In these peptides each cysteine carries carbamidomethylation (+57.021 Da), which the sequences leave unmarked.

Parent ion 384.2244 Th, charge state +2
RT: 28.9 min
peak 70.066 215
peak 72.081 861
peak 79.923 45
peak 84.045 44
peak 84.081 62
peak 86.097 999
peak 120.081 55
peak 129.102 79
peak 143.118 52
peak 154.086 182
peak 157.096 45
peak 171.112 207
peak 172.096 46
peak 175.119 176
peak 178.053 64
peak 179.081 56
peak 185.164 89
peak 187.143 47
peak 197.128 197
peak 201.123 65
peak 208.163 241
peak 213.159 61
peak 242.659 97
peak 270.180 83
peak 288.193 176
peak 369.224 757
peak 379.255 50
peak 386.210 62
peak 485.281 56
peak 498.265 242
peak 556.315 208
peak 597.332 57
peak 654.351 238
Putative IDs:
1. LGVEPPR, 99%
Formula: C34H58N10O10 | Intensity explained: 69% | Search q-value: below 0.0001 | Protein match: ATPase (RAM_43965, A0A9R0P6T5) | Species: Amycolatopsis mediterranei | Precursor neutral mass: 766.434 Da | Residues the ladder does not order: none
Explained peaks: imm(P) 70.066, imm(V) 72.081, imm(E-H2O) 84.045, imm(L/I) 86.097, int. GV-CO 129.102, a2 143.118, int. GV 157.096, b2 171.112, y1 175.119, b3 270.180, y3 369.224, y4 498.265, y5 597.332, y6 654.351

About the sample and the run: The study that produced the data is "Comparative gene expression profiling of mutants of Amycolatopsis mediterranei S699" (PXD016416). The sample material stems from Amycolatopsis mediterranei S699. Sample conditions: material: cells. Proteins were subjected to digestion with trypsin. Instrument for these spectra: Q Exactive.